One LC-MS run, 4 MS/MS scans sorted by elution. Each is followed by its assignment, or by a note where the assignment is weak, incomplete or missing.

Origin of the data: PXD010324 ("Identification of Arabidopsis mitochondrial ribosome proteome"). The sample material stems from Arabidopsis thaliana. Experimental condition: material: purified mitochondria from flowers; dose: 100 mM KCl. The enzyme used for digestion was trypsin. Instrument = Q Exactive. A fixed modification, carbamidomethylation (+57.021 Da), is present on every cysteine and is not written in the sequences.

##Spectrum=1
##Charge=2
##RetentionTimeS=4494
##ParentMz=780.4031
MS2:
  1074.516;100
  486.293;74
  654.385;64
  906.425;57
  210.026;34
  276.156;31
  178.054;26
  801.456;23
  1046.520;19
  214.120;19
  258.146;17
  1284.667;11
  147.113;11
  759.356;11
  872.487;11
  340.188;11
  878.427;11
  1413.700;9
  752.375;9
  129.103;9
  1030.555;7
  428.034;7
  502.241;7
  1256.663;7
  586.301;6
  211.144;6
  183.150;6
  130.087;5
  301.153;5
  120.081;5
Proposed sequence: CRVNSAAFPAPIEK 99%
Marked peaks:
- imm(F), 120.08
- y1-H2O, 129.10
- y1-NH3, 130.09
- y1, 147.11
- internal PI-CO, 183.15
- internal PI, 211.14
- internal VN, 214.12
- y2-H2O, 258.15
- y2, 276.16
- internal VNS, 301.15
- internal PIE, 340.19
- y4, 486.29
- b9++, 502.24
- y6, 654.39
- b7, 759.36
- y7, 801.46
- y8, 872.49
- a8, 878.43
- b8, 906.43
- y10, 1030.56
- a10, 1046.52
- b10, 1074.52
- a12, 1256.66
- b12, 1284.67
- b13, 1413.70

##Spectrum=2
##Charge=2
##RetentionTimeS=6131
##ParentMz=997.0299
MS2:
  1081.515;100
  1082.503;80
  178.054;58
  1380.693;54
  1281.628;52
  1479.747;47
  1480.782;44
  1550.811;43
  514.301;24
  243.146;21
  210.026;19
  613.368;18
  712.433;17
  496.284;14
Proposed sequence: SINKAVVTVPAYFNDAQR 90%
Marked peaks:
- internal NK, 243.15
- b5-H2O, 496.28
- b5, 514.30
- b6, 613.37
- b7, 712.43
- y9, 1081.52
- y11, 1281.63
- y12, 1380.69
- y13, 1479.75
- y14, 1550.81

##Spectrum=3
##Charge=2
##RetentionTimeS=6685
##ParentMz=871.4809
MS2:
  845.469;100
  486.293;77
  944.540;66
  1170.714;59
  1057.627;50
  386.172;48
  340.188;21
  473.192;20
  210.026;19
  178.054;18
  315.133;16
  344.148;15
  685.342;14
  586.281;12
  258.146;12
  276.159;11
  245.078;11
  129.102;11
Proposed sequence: EVDEVLLVGGMTRVPK 90%
Marked peaks:
- y1-H2O, 129.10
- internal DE, 245.08
- b3, 344.15
- b4, 473.19
- b6, 685.34
- y8, 845.47
- y9, 944.54
- y10, 1057.63
- y11, 1170.71

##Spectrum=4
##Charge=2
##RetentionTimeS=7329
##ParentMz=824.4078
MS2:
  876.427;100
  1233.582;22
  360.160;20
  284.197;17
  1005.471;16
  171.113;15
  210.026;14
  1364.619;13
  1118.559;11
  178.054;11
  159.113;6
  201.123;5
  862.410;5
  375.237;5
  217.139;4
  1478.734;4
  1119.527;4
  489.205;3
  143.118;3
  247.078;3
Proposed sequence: AVLMDLEPGTMDSLR 70%; alternatively AVLMDLEPGTMDSIR 25%
Marked peaks (best match):
- a2, 143.12
- b2, 171.11
- internal SL, 201.12
- internal MD, 247.08
- b3, 284.20
- internal LMD, 360.16
- y3, 375.24
- internal MDLE, 489.21
- y8, 876.43
- y9, 1005.47
- y10, 1118.56
- y11, 1233.58
- y12, 1364.62